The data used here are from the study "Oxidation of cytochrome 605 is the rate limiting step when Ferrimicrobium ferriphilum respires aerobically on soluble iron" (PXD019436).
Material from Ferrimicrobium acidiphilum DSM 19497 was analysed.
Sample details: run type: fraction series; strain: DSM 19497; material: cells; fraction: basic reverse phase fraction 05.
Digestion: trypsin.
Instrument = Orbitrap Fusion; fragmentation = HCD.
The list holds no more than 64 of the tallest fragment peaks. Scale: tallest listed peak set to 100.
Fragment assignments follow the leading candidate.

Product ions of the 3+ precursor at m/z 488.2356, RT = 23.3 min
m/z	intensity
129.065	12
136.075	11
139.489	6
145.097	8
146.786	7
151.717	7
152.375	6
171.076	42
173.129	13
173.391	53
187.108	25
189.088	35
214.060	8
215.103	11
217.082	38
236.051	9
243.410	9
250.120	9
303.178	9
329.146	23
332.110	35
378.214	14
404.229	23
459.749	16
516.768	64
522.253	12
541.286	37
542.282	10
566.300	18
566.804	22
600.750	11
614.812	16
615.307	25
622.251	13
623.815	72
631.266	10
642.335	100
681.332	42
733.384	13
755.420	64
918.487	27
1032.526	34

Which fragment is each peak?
[(136.075, "imm Y"), (187.108, "DV-28 internal"), (189.088, "a2"), (215.103, "DV internal"), (217.082, "b2"), (303.178, "y2"), (329.146, "DVN internal"), (332.110, "b3"), (378.214, "y6^2"), (404.229, "y3"), (459.749, "y7^2"), (516.768, "y8^2"), (541.286, "y4"), (566.300, "y9^2"), (566.804, "y9^2 13C"), (614.812, "y10-18^2"), (615.307, "y10-17^2"), (623.815, "y10^2"), (642.335, "y5"), (681.332, "y11^2"), (755.420, "y6"), (918.487, "y7"), (1032.526, "y8")]

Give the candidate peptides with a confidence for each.
TDDVNYLTHTQR
Assignment confidence: 0.99

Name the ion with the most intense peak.
For m/z 642.335, the assignment is y5: the last 5 residues (THTQR), charge 1+.